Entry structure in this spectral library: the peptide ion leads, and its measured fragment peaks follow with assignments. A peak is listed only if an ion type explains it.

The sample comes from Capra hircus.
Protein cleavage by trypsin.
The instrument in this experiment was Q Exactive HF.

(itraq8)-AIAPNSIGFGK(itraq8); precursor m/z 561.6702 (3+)
{212.103, 37} internal-PN
{281.125, 41} internal-PNS-H2O
{299.134, 24} internal-PNS
{305.208, 19} tag ion
{348.249, 9} a1
{376.245, 100} b1
{451.314, 25} y1
{461.334, 15} a2
{489.329, 100} b2
{508.335, 59} y2
{532.373, 13} a3
{655.404, 14} y3
{712.425, 61} y4
{771.460, 21} b5
{840.483, 23} b6-H2O
{858.496, 21} b6
Posterior probability: 99%

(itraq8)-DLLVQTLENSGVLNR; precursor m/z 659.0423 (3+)
{175.120, 35} y1
{420.234, 84} b1
{533.321, 100} b2
{645.371, 32} y6
{646.406, 97} b3
{745.476, 36} b4
{759.412, 40} y7
{888.449, 34} y8
Posterior probability: 99%

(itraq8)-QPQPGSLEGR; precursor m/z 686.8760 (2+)
{158.092, 4} y1-NH3
{175.119, 10} y1
{198.124, 4} internal-PQ-CO
{226.119, 12} internal-PQ
{232.141, 25} y2
{242.114, 8} internal-PGS
{355.199, 4} internal-PGSL
{361.183, 4} y3
{405.272, 14} a1
{433.268, 63} b1
{484.241, 7} internal-PGSLE
{618.324, 5} y6
{698.349, 15} y7-NH3
{715.373, 45} y7
{826.408, 8} y8-NH3
{843.432, 4} y8
{922.466, 4} y9-H2O
{923.458, 5} y9-NH3
{940.485, 100} y9
Posterior probability: 99%

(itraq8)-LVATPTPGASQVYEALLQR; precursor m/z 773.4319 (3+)
{101.071, 17} imm. Q
{136.076, 25} imm. Y
{155.082, 49} internal-PG
{171.113, 21} internal-VA
{175.119, 34} y1
{199.108, 15} internal-TP
{216.097, 20} internal-SQ
{226.119, 44} internal-PGA
{286.151, 14} y2-NH3
{303.177, 16} y2
{313.150, 15} internal-PGAS
{364.150, 17} internal-YEA
{390.298, 14} a1
{416.263, 16} y3
{418.294, 100} b1
{441.208, 20} internal-PGASQ
{512.309, 11} y4-NH3
{517.361, 68} b2
{529.348, 14} y4
{588.398, 72} b3
{600.383, 41} y5
{671.436, 45} b4-H2O
{689.447, 65} b4
{729.425, 27} y6
{869.541, 12} b6-H2O
{887.546, 45} b6
{892.488, 86} y7
{991.557, 36} y8
{1119.627, 11} y9
{1206.638, 16} y10
{1334.693, 10} y12
{1431.760, 14} y13
Posterior probability: 99%

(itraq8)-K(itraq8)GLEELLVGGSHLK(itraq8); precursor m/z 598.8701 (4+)
{102.055, 7} imm. E
{110.071, 100} imm. H
{305.207, 9} tag ion
{351.233, 11} y3(2+)
{369.255, 17} b1(2+)
{397.764, 12} b2(2+)
{451.314, 46} y1
{451.771, 6} y6(2+)
{454.307, 11} b3(2+)
{518.829, 18} b4(2+)
{564.398, 26} y2
{583.351, 80} b5(2+)
{639.893, 72} b6(2+)
{696.434, 32} b7(2+)
{701.453, 5} y3
{745.967, 6} b8(2+)
{902.528, 10} y6
{1001.600, 5} y7
Posterior probability: 99%

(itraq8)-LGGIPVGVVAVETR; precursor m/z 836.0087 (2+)
{169.134, 9} internal-PV-CO
{175.119, 23} y1
{197.129, 8} internal-PV
{254.151, 12} internal-PVG
{276.167, 36} y2
{305.211, 18} tag ion
{353.219, 17} internal-PVGV
{390.296, 10} a1
{418.293, 45} b1
{475.315, 17} b2
{523.325, 14} internal-PVGVVA
{532.337, 58} b3
{575.313, 11} y5
{617.426, 22} a4
{645.418, 34} b4
{674.377, 9} y6
{830.483, 13} y8
{898.565, 12} b7
{929.535, 7} y9
{1009.563, 8} y10-NH3
{1026.594, 100} y10
{1253.726, 64} y13
Posterior probability: 99%